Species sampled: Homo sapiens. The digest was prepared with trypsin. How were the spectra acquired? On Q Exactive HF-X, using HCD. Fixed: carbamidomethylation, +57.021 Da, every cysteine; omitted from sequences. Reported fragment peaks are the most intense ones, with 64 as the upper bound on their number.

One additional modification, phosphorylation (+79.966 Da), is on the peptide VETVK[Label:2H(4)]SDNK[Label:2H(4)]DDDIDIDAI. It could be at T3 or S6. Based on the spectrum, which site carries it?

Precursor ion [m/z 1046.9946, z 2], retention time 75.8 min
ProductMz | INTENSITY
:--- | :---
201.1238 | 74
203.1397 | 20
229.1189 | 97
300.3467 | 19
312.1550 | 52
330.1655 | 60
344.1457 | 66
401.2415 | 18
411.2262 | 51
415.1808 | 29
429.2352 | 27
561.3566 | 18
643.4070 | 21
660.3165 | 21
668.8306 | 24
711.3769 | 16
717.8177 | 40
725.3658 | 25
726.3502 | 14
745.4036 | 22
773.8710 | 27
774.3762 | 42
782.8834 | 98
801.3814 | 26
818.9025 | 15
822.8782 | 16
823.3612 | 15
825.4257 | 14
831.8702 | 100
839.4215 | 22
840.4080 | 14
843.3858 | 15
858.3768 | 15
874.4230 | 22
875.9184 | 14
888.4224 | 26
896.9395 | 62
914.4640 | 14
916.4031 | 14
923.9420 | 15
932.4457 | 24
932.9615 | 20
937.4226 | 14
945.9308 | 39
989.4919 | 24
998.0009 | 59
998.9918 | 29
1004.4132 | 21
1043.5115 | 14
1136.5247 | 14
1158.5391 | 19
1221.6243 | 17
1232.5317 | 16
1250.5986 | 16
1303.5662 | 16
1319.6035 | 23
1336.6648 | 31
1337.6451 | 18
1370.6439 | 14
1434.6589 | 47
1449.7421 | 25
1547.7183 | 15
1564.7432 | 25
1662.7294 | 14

Localized to S6: VETVK[Label:2H(4)]S[Phospho]DNK[Label:2H(4)]DDDIDIDAI. Ion evidence (b3 at 330.1655, b4 at 429.2352 and b5 at 561.3566) fits S6, not T3.

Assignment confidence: very strong, 99%
Ions assigned: 201.1238 is a2, 203.1397 is y2, 229.1189 is b2, 312.1550 is b3-H2O, 330.1655 is b3, 344.1457 is int DDI, 401.2415 is a4, 411.2262 is b4-H2O, 415.1808 is int DIDA, 429.2352 is b4, 561.3566 is b5, 668.8306 is b12-H3PO4 2+, 717.8177 is b12 2+, 725.3658 is b13-H3PO4 2+, 745.4036 is b7-H3PO4, 774.3762 is y7, 782.8834 is b14-H3PO4 2+, 822.8782 is b14-H2O 2+, 823.3612 is b14-NH3 2+, 831.8702 is b14 2+, 839.4215 is b15-H3PO4 2+, 843.3858 is b7, 888.4224 is b15 2+, 896.9395 is b16-H3PO4 2+, 923.9420 is y16-H2O 2+, 932.4457 is b17-H3PO4 2+, 937.4226 is b16-NH3 2+, 945.9308 is b16 2+, 998.0009 is precursor-H3PO4 2+, 1221.6243 is b11-H3PO4, 1250.5986 is y11, 1319.6035 is b11, 1336.6648 is b12-H3PO4, 1434.6589 is y13-H3PO4, 1449.7421 is b13-H3PO4, 1547.7183 is b13, 1564.7432 is b14-H3PO4, 1662.7294 is b14